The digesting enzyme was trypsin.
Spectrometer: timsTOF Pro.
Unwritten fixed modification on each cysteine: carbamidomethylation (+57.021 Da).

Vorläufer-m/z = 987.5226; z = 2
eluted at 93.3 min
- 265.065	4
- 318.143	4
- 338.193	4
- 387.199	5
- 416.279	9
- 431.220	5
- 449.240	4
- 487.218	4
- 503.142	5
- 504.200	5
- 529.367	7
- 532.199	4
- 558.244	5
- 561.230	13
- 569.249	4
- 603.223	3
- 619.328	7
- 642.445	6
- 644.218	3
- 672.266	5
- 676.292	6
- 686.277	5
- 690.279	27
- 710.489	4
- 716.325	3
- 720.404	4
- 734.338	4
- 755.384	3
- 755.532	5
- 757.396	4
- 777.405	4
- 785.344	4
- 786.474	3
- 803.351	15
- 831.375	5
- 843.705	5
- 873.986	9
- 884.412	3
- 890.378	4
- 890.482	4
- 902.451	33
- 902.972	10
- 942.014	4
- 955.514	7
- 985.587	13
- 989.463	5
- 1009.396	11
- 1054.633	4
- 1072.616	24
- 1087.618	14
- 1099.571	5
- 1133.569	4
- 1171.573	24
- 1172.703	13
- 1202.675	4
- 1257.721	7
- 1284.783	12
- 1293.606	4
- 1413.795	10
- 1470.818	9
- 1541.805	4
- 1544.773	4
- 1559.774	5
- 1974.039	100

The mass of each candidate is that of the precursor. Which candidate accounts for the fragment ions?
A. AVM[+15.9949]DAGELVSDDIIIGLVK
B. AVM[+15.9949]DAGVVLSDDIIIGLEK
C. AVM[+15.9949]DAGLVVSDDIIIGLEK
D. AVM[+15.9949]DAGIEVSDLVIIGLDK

Pick A, AVM[+15.9949]DAGELVSDDIIIGLVK. How many b and y ions match? 14 for A, 4 for B, 4 for C and 8 for D.

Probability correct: 99%
Assignments: 318.143 is b3, 416.279 is y4, 504.200 is b5, 529.367 is y5, 561.230 is b6, 642.445 is y6, 672.266 is b7-18, 690.279 is b7, 755.532 is y7, 785.344 is b8-18, 803.351 is b8, 884.412 is b9-18, 902.451 is y17^2, 955.514 is prec-64^2, 985.587 is y9, 989.463 is b10, 1054.633 is y10-18, 1072.616 is y10, 1284.783 is y12, 1413.795 is y13, 1470.818 is y14, 1974.039 is prec